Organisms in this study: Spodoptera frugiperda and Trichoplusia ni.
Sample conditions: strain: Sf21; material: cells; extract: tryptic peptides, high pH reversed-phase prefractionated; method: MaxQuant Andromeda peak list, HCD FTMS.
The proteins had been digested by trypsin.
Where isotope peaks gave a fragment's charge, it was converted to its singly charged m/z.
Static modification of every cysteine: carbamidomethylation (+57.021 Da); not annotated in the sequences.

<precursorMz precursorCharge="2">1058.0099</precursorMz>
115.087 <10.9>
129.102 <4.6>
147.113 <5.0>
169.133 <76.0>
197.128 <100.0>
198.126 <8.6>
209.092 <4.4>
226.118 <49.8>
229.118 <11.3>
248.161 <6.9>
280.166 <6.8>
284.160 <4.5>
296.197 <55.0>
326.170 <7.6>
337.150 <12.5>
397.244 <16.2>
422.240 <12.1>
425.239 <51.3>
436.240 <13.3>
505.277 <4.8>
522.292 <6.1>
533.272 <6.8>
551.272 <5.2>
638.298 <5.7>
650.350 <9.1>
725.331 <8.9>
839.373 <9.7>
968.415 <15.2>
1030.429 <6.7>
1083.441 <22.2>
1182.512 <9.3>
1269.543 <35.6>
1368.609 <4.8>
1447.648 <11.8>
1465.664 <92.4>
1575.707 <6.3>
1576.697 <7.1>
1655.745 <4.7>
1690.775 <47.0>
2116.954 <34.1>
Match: PVVEPQPVSVDENSSDSTTK - near certain, 99%
Modifications: none | Monoisotopic mass: 2114.0015 Da | Precursor error: +1.8 ppm | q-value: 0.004 | Neutral mass: 2114.005 Da | Stretches of unproven order: P1-V2, S17-T18
Annotated peaks: b2+ 197.13 | y14+ 1465.66 | a2+ 169.13 | b3+ 296.20 | b4+ 425.24 | PQ internal 226.12 | y16+ 1690.78 | y12+ 1269.54 | y10+ 1083.44 | a4+ 397.24 | y9+ 968.42 | y4+ 436.24 | PQPV internal 422.24 | y14-H2O+ 1447.65 | VE internal 229.12 | y8+ 839.37 | y11+ 1182.51 | b6+ 650.35 | y7+ 725.33 | PQ-CO internal 198.13 | VEP internal 326.17 | y15-NH3+ 1576.70 | y2+ 248.16 | y15-H2O+ 1575.71 | b5+ 522.29 | y6+ 638.30 | y5+ 551.27 | y1+ 147.11 | y13+ 1368.61 | y1-H2O+ 129.10 | PVS internal 284.16